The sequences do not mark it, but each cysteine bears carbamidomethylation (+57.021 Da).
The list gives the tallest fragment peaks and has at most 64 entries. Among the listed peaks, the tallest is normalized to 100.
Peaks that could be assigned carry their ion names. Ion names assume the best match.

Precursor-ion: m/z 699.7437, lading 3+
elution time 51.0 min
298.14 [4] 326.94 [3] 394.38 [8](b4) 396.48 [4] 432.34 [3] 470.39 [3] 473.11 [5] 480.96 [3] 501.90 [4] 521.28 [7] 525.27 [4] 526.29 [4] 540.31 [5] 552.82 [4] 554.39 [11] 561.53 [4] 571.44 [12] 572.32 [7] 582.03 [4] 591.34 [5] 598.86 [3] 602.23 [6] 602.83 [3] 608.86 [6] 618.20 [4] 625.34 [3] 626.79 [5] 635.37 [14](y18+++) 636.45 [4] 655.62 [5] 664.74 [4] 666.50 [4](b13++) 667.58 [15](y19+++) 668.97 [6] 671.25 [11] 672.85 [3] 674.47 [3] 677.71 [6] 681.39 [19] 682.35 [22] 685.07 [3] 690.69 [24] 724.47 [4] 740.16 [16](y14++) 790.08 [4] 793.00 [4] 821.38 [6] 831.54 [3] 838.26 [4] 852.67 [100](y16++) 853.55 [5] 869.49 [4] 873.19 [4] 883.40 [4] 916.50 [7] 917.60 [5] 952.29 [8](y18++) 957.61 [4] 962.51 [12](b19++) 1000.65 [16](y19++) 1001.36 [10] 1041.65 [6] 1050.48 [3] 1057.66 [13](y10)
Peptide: PPAKPQPPARPPPPVLPANR
How sure: confident
PTMs: none
Formula: C97H157N29O23
Matched intensity: 40%
Backbone bonds with an ion: 7 of 19
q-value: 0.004
Species: Canis lupus

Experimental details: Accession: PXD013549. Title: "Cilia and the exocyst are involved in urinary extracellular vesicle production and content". Organism: Canis lupus familiaris. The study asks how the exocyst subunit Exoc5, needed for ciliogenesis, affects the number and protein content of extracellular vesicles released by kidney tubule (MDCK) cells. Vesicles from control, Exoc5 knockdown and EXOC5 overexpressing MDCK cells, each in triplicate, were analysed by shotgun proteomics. Sample details: strain: MDCK; material: extracellular vesicles from conditioned medium; medium: MEM with 5% exosome-depleted FBS; extract: ultracentrifugation pellet, tryptic digest. The sample was digested using trypsin. The measurements were made on LTQ Orbitrap Elite. Expect fragment mass errors of up to 0.5 m/z.